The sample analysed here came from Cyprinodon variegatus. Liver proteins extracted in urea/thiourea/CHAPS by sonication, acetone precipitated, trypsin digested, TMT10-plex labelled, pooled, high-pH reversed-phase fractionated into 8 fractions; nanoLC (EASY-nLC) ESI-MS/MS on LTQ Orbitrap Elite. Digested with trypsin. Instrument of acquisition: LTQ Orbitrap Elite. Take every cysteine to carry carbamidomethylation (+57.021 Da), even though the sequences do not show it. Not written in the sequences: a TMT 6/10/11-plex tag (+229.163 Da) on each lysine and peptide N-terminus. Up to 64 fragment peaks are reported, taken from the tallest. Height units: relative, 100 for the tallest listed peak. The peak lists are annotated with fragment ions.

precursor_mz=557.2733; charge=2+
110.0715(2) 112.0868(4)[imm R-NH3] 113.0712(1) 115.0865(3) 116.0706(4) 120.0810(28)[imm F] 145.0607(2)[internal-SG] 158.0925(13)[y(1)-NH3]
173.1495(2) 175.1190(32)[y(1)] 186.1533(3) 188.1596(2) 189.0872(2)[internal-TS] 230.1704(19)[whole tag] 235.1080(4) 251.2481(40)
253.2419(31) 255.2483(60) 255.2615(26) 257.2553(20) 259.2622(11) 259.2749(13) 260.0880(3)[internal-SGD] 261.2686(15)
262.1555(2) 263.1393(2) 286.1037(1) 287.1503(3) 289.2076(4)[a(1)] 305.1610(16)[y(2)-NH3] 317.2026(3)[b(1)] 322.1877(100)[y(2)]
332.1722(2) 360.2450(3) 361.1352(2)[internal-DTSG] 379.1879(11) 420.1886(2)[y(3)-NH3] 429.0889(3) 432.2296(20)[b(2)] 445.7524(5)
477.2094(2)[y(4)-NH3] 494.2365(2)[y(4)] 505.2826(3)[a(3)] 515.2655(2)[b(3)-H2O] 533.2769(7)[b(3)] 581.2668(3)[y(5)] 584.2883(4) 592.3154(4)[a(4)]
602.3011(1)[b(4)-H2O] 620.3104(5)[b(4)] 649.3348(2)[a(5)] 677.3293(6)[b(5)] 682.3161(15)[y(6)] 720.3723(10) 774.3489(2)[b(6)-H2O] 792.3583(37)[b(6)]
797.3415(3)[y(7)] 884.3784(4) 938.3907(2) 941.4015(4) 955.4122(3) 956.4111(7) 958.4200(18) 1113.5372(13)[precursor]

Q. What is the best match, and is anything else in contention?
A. SDTSGDFR, probability 0.99